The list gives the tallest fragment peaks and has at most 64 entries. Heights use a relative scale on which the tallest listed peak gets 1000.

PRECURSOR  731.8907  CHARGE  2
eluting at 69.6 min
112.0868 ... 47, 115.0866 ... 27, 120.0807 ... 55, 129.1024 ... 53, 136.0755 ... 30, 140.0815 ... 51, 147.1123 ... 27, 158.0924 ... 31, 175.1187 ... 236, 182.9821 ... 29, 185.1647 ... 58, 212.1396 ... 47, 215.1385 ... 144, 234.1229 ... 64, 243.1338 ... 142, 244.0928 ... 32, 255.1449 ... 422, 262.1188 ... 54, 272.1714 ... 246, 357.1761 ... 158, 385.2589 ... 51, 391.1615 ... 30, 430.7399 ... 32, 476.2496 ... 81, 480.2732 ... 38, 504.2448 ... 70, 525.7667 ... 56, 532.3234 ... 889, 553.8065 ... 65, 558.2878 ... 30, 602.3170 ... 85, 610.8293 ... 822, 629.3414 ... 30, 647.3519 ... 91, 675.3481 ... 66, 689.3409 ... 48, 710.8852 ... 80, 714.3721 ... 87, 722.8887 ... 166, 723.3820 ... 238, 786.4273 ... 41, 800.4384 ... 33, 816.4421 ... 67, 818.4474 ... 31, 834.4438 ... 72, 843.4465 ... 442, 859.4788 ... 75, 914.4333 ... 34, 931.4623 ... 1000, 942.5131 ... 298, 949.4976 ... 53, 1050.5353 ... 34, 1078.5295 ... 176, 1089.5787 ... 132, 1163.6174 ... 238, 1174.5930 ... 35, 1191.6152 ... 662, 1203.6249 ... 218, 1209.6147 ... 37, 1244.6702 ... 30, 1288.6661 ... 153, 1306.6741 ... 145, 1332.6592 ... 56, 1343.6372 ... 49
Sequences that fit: {"LENFVGRDFLPR": "very strong"}
Modified residues: none
Bonds covered: 10 of 11
Observed mass: 1461.767 Da
Order taken from the database: G6-R7
Fragment ions: 175.1187 -> y(1), 272.1714 -> y(2), 385.2589 -> y(3), 532.3234 -> y(4), 647.3519 -> y(5), 430.7399 -> y(7)²⁺, 480.2732 -> y(8)²⁺, 553.8065 -> y(9)²⁺, 610.8293 -> y(10)²⁺, 675.3481 -> y(11)²⁺, 243.1338 -> b(2), 357.1761 -> b(3), 504.2448 -> b(4), 816.4421 -> b(7), 931.4623 -> b(8), 1078.5295 -> b(9), 1191.6152 -> b(10), 1288.6661 -> b(11), 158.0924 -> y(1)-NH3, 255.1449 -> y(2)-NH3, 629.3414 -> y(5)-H2O, 786.4273 -> y(6)-NH3, 843.4465 -> y(7)-NH3, 942.5131 -> y(8)-NH3, 1089.5787 -> y(9)-NH3, 1203.6249 -> y(10)-NH3, 602.3170 -> y(10)-NH3²⁺, 1332.6592 -> y(11)-NH3, 914.4333 -> b(8)-NH3, 1174.5930 -> b(10)-NH3, 215.1385 -> a(2), 476.2496 -> a(4), 1050.5353 -> a(9), 1163.6174 -> a(10), 722.8887 -> p-H2O²⁺, 723.3820 -> p-NH3²⁺, 234.1229 -> NF-CO internal, 244.0928 -> EN internal, 262.1188 -> NF internal, 391.1615 -> ENF internal, 112.0868 -> Imm-R-NH3, 120.0807 -> Imm-F

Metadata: Species listed for the study: Homo sapiens and Mus musculus. Experimental condition: strain: C57BL/6; material: cerebellum; genotype: Sacs knockout; extract: whole tissue lysate (8 M urea); method: Orbitrap Exploris 480. The sample was digested using trypsin. Fragmentation | HCD.